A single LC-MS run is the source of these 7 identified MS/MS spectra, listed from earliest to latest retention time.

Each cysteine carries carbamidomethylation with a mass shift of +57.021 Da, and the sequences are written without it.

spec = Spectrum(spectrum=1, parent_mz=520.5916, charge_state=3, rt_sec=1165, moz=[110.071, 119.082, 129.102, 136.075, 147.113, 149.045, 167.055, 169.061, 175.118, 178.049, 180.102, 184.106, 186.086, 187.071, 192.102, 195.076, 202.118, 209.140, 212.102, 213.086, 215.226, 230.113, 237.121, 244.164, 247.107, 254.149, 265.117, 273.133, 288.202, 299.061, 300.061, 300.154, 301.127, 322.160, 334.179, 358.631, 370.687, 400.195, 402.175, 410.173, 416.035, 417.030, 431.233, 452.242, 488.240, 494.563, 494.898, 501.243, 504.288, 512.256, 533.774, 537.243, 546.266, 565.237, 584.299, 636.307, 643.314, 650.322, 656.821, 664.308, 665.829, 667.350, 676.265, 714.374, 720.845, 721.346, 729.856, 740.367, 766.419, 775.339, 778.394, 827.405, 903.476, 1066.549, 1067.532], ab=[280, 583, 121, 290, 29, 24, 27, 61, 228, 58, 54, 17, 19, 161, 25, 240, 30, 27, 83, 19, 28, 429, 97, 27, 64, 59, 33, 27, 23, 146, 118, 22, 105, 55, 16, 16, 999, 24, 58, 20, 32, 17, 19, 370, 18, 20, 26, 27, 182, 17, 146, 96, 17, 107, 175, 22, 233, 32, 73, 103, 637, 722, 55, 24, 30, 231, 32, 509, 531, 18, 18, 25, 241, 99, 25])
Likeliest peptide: TQYTYHVYSNKR [0.99]
Modified residues: none
Chemical formula: C70H102N20O21
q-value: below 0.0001
From protein: Apolipophorins (100120378, A0A7M7G5E8)
Protein positions: 2135-2146
Order not fixed by the main ion series: S9-K11
Peak identities:
* 110.071 = immonium H
* 136.075 = immonium Y
* 175.118 = y1
* 202.118 = a2
* 212.102 = b2-H2O
* 213.086 = b2-NH3
* 230.113 = b2
* 237.121 = internal YT-CO
* 247.107 = internal YT-H2O
* 265.117 = internal YT
* 273.133 = internal YH-CO
* 301.127 = internal YH
* 334.179 = y5^2
* 400.195 = internal YHV
* 402.175 = internal TYH
* 452.242 = y7^2
* 501.243 = internal TYHV
* 504.288 = y4
* 533.774 = y8^2
* 565.237 = internal YTYH
* 584.299 = y9^2
* 650.322 = y5-NH3
* 656.821 = y10-H2O^2
* 665.829 = y10^2
* 667.350 = y5
* 721.346 = y11-NH3^2
* 729.856 = y11^2
* 766.419 = y6
* 903.476 = y7
* 1066.549 = y8
Another precursor seems to contribute: EGIPPDQQR, charge 2, m/z 520.26; its peaks: b2 187.071, b3 300.154, y3 431.233, y5 643.314, y6 740.367

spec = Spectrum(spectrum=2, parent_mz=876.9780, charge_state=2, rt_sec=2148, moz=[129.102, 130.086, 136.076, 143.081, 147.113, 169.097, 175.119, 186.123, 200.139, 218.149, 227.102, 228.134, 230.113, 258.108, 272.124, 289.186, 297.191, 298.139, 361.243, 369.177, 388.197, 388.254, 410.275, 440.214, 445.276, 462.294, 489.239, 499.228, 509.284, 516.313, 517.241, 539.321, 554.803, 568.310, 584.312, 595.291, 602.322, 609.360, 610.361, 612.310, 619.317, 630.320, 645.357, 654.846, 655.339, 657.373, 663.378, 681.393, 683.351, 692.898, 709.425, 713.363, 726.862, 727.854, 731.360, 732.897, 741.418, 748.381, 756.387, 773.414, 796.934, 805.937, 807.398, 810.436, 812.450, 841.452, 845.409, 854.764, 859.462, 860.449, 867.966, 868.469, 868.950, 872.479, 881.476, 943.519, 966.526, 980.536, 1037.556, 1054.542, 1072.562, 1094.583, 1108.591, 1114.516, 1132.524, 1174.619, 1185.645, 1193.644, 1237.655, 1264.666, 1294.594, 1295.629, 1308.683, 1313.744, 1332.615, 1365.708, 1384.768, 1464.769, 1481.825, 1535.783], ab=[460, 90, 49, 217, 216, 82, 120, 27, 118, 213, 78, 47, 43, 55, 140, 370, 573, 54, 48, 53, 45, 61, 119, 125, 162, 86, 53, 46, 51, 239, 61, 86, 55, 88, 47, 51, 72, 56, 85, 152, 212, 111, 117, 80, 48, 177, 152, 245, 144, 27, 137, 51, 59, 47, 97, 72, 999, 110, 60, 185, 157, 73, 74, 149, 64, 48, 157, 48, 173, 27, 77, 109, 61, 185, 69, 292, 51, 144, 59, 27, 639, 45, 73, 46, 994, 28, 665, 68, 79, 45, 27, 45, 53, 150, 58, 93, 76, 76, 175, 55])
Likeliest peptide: AAEPAKIEAVQEAGVAAK [0.99]
Modified residues: none
Chemical formula: C76H129N21O26
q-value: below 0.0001
From protein: Uncharacterized protein (A0A7M7IMA8)
Protein positions: 329-346
Order not fixed by the main ion series: none
Peak identities:
* 129.102 = y1-H2O
* 130.086 = y1-NH3
* 143.081 = b2
* 147.113 = y1
* 169.097 = internal PA
* 200.139 = y2-H2O
* 218.149 = y2
* 227.102 = internal EP
* 228.134 = internal VQ
* 230.113 = internal QE-CO
* 258.108 = internal QE
* 272.124 = b3
* 289.186 = y3
* 297.191 = internal PAK
* 298.139 = internal AEP
* 369.177 = b4
* 388.254 = y4
* 410.275 = internal PAKI
* 440.214 = b5
* 445.276 = y5
* 516.313 = y6
* 539.321 = internal PAKIE
* 554.803 = b11^2
* 568.310 = b6
* 584.312 = y12-H2O^2
* 619.317 = b12^2
* 645.357 = y7
* 654.846 = b13^2
* 657.373 = y13^2
* 663.378 = b7-H2O
* 681.393 = b7
* 683.351 = b14^2
* 692.898 = y14^2
* 732.897 = b15^2
* 741.418 = y15^2
* 756.387 = y8-NH3
* 773.414 = y8
* 796.934 = y16-H2O^2
* 805.937 = y16^2
* 810.436 = b8
* 841.452 = y17^2
* 867.966 = precursor-H2O^2
* 868.469 = precursor-NH3^2
* 872.479 = y9
* 881.476 = b9
* 943.519 = y10
* 980.536 = b10
* 1054.542 = y11-H2O
* 1072.562 = y11
* 1108.591 = b11
* 1185.645 = y12
* 1237.655 = b12
* 1308.683 = b13
* 1313.744 = y13
* 1365.708 = b14
* 1384.768 = y14
* 1464.769 = b15
* 1481.825 = y15
* 1535.783 = b16

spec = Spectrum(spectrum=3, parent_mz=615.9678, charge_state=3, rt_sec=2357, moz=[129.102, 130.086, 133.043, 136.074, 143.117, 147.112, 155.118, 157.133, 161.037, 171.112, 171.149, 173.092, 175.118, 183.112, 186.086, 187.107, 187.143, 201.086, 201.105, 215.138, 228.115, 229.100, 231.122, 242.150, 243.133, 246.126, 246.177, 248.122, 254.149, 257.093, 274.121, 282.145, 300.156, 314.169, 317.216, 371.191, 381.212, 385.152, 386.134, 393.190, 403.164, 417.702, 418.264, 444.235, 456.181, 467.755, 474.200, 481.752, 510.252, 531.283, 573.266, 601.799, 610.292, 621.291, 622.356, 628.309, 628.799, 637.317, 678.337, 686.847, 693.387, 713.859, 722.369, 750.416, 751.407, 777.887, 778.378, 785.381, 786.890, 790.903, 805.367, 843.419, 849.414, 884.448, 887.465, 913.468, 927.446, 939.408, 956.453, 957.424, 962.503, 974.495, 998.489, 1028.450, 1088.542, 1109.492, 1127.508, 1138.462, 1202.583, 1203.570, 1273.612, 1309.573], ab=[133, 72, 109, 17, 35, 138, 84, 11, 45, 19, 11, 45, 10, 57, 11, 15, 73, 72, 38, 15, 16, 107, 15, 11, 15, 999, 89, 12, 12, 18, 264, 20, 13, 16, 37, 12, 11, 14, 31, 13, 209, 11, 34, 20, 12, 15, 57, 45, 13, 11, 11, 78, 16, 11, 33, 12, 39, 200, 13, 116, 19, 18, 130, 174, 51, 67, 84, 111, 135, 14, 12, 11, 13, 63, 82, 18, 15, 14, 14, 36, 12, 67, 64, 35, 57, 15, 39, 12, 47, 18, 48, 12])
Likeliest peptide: CLEAVANNSHGAGFTAVK [0.99]
Modified residues: only the fixed ones
Chemical formula: C78H124N24O26S
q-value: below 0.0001
Order not fixed by the main ion series: G13-F14
Peak identities:
* 129.102 = y1-H2O
* 130.086 = y1-NH3
* 133.043 = a1
* 143.117 = internal AV-CO
* 147.112 = y1
* 171.112 = internal AV
* 173.092 = internal TA
* 186.086 = internal AN
* 201.086 = internal EA
* 215.138 = internal LE-CO
* 242.150 = internal AVA
* 243.133 = internal LE
* 246.126 = a2
* 246.177 = y2
* 274.121 = b2
* 282.145 = internal EAV-H2O
* 300.156 = internal EAV
* 314.169 = internal LEA
* 317.216 = y3
* 371.191 = internal EAVA
* 385.152 = b3-H2O
* 403.164 = b3
* 418.264 = y4
* 444.235 = y9^2
* 456.181 = b4-H2O
* 474.200 = b4
* 573.266 = b5
* 601.799 = y12^2
* 610.292 = precursor-NH3^3
* 622.356 = y6
* 628.309 = y13-H2O^2
* 628.799 = y13-NH3^2
* 637.317 = y13^2
* 678.337 = y14-NH3^2
* 686.847 = y14^2
* 693.387 = y7
* 713.859 = y15-NH3^2
* 722.369 = y15^2
* 750.416 = y8
* 777.887 = y16-H2O^2
* 778.378 = y16-NH3^2
* 786.890 = y16^2
* 843.419 = y17^2
* 887.465 = y9
* 974.495 = y10
* 1088.542 = y11
* 1202.583 = y12
* 1273.612 = y13

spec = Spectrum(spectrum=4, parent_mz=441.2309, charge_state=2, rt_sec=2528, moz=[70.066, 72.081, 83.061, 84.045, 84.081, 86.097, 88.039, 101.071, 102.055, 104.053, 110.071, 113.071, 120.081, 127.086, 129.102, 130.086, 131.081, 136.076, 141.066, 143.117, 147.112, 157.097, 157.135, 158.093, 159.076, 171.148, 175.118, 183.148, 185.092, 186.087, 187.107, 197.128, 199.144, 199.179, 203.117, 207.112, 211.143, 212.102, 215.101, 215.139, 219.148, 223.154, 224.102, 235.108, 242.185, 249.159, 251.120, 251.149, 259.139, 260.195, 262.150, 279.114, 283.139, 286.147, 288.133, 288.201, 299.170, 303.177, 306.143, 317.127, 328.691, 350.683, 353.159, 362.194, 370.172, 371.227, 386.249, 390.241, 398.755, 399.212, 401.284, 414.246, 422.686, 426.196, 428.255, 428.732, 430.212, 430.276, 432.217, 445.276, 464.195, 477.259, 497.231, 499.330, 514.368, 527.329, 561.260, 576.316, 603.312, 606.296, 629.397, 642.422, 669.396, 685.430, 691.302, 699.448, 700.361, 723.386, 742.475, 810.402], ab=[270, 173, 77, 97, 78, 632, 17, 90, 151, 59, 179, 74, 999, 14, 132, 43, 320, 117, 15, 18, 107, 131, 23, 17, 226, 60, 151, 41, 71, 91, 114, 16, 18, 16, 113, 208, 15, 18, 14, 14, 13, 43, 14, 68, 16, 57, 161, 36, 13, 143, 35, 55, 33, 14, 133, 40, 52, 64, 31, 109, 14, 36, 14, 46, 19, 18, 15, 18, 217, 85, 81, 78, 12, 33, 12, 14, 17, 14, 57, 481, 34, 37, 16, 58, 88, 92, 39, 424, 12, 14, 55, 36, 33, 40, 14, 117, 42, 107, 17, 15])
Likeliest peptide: ASFMGQLK [0.99]
Modified residues: none
Chemical formula: C39H64N10O11S
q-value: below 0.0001
From protein: 60S ribosomal protein L3 (A0A7M7HF12)
Protein positions: 373-380
Order not fixed by the main ion series: G5-Q6
Peak identities:
* 84.045 = immonium Q-NH3
* 84.081 = immonium K-NH3
* 86.097 = immonium L/I
* 101.071 = immonium Q
* 104.053 = immonium M
* 120.081 = immonium F
* 129.102 = y1-H2O
* 130.086 = y1-NH3
* 131.081 = a2
* 141.066 = b2-H2O
* 147.112 = y1
* 158.093 = internal GQ-CO
* 159.076 = b2
* 186.087 = internal GQ
* 207.112 = internal SF-CO
* 235.108 = internal SF
* 242.185 = y2-H2O
* 251.120 = internal FM-CO
* 260.195 = y2
* 279.114 = internal FM
* 288.133 = b3-H2O
* 299.170 = internal GQL
* 306.143 = b3
* 317.127 = internal MGQ
* 362.194 = y6^2
* 371.227 = y3-NH3
* 428.255 = y4-NH3
* 430.212 = internal MGQL
* 445.276 = y4
* 464.195 = internal FMGQ
* 576.316 = y5
* 723.386 = y6
* 810.402 = y7

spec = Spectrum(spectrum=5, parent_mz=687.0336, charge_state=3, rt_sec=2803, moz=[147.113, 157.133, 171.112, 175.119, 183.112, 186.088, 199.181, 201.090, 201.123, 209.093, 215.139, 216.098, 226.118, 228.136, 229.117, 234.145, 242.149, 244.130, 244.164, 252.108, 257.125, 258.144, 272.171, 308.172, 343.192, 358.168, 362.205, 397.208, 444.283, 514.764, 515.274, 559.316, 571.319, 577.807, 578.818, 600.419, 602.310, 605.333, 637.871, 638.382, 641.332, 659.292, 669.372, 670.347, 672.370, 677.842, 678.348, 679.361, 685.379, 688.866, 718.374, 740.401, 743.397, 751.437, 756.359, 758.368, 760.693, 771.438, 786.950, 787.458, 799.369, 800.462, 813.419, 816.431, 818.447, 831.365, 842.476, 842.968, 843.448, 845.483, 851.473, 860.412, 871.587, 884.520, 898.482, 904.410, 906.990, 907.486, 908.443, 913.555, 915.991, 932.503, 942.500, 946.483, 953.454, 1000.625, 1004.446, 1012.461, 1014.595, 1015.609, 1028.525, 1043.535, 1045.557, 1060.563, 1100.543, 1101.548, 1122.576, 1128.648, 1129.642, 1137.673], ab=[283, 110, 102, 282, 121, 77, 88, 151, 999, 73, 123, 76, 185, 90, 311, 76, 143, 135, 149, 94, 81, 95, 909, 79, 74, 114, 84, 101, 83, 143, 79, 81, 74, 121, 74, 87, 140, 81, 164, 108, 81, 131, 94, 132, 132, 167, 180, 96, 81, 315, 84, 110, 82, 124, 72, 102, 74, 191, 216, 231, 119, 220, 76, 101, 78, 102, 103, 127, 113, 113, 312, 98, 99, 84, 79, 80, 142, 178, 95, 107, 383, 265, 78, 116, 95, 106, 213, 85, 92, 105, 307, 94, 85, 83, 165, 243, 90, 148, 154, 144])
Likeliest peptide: DLEEANIHHESALAILRK [0.99]
Modified residues: none
Chemical formula: C89H147N27O29
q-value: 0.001
Order not fixed by the main ion series: D1-L2, N6-I7, S11-L13, A14-R17
Peak identities:
* 147.113 = y1
* 201.123 = a2
* 229.117 = b2
* 358.168 = b3
* 600.419 = y5
* 637.871 = y11^2
* 751.437 = y13^2
* 786.950 = y14^2
* 787.458 = y14^2+i
* 842.476 = y15-H2O^2
* 842.968 = y15-NH3^2
* 851.473 = y15^2
* 871.587 = y8
* 904.410 = b8-H2O
* 906.990 = y16-H2O^2
* 907.486 = y16-NH3^2
* 915.991 = y16^2
* 1000.625 = y9
* 1137.673 = y10

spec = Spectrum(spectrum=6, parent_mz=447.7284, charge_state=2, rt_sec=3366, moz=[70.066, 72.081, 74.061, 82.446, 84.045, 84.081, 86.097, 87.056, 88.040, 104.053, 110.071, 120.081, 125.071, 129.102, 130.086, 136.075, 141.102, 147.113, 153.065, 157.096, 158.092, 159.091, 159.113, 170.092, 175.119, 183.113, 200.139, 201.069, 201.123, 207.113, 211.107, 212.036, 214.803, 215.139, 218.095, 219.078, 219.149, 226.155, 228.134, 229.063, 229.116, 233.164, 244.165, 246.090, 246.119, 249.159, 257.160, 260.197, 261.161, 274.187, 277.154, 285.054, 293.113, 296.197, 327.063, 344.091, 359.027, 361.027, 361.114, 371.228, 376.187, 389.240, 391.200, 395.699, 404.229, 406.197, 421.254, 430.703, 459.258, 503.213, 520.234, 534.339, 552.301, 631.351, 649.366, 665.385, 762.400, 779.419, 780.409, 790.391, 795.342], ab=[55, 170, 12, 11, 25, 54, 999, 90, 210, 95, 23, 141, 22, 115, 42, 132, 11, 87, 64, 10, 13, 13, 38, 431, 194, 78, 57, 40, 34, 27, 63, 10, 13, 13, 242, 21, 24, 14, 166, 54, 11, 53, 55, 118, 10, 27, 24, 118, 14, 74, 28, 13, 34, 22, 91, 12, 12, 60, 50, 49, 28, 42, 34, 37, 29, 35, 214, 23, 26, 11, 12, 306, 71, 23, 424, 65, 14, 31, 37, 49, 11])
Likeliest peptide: NMDIFVR [0.99]
Modified residues: none
Chemical formula: C39H63N11O11S
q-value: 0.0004
Order not fixed by the main ion series: none
Peak identities:
* 72.081 = immonium V
* 86.097 = immonium L/I
* 87.056 = a1
* 88.040 = immonium D
* 104.053 = immonium M
* 120.081 = immonium F
* 158.092 = y1-NH3
* 175.119 = y1
* 201.123 = internal DI-CO
* 218.095 = a2
* 229.063 = b2-NH3
* 229.116 = internal DI
* 233.164 = internal IF-CO
* 246.090 = b2
* 257.160 = y2-NH3
* 261.161 = internal IF
* 274.187 = y2
* 344.091 = b3-NH3
* 361.114 = b3
* 376.187 = internal DIF
* 404.229 = y3-NH3
* 421.254 = y3
* 534.339 = y4
* 631.351 = y5-H2O
* 649.366 = y5
* 762.400 = y6-H2O
* 780.409 = y6

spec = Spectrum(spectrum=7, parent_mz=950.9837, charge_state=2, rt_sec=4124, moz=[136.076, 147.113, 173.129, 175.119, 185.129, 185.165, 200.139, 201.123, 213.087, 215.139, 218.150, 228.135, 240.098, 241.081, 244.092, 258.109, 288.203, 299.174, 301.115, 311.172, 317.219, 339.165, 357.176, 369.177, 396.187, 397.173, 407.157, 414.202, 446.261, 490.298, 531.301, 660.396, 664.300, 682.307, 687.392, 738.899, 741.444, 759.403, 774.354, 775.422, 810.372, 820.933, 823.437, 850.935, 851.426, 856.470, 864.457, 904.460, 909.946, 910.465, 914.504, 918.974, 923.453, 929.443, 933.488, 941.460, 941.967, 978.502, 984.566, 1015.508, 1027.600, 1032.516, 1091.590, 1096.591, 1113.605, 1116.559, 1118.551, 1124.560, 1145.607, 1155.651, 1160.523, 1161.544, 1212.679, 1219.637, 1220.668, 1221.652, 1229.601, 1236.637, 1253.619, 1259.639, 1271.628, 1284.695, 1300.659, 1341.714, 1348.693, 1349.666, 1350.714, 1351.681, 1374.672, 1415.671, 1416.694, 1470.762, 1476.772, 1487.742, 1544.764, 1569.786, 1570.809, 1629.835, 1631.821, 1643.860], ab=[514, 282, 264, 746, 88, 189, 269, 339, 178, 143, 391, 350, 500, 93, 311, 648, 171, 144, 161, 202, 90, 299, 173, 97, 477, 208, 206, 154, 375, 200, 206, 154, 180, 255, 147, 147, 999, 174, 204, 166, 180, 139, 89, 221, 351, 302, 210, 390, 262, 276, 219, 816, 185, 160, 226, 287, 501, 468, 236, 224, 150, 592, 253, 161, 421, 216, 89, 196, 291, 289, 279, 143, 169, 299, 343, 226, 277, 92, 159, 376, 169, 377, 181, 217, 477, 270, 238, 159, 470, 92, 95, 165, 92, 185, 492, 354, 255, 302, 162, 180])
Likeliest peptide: EQVGLDNLQEDTIEVAK [0.90]
Modified residues: none
Chemical formula: C80H133N21O32
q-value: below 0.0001
Order not fixed by the main ion series: E1-Q2, T12-I13
Peak identities:
* 147.113 = y1
* 200.139 = y2-H2O
* 201.123 = y2-NH3
* 218.150 = y2
* 240.098 = b2-H2O
* 241.081 = b2-NH3
* 258.109 = b2
* 317.219 = y3
* 339.165 = b3-H2O
* 357.176 = b3
* 396.187 = b4-H2O
* 397.173 = b4-NH3
* 414.202 = b4
* 446.261 = y4
* 660.396 = y6
* 775.422 = y7
* 851.426 = b8-H2O
* 904.460 = y8
* 941.967 = precursor-H2O^2
* 1015.508 = y9-NH3
* 1032.516 = y9
* 1145.607 = y10
* 1259.639 = y11
* 1374.672 = y12
* 1487.742 = y13
* 1544.764 = y14
* 1643.860 = y15

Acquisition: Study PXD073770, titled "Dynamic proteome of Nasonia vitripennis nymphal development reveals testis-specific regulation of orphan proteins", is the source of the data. Taxon: Nasonia vitripennis. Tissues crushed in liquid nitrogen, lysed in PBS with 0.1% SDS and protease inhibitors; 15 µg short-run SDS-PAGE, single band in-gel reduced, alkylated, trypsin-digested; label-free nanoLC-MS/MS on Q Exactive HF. The enzyme used for digestion was trypsin. The mass spectrometer used for acquisition was Q Exactive HF.